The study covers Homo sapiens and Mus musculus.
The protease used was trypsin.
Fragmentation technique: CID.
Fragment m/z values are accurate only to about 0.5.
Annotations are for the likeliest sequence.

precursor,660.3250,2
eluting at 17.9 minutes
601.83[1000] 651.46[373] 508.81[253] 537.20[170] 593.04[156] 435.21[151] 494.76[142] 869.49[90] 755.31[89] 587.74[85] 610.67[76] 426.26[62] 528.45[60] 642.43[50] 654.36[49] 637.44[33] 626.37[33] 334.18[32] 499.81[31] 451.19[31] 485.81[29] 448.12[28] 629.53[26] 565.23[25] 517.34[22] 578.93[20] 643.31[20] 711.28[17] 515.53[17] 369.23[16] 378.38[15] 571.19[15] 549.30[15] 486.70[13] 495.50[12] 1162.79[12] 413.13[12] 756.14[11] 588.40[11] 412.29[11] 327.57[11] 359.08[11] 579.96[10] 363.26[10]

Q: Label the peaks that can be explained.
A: 451.19 is y4; 565.23 is y5; 517.34 is b3; 654.36 is b4; 755.31 is b5; 869.49 is b6; 435.21 is b6^2; 508.81 is b7^2; 537.20 is b8^2; 601.83 is b9^2; 626.37 is a4; 651.46 is parent-H2O^2; 756.14 is b5 iso1

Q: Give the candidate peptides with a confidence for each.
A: [TMT6plex]-ETGHTNFGEV (0.99)

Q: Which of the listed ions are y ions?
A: y4 and y5.

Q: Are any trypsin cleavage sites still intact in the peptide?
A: No.

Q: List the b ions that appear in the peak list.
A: b3, b4, b5, b6, b7, b8 and b9.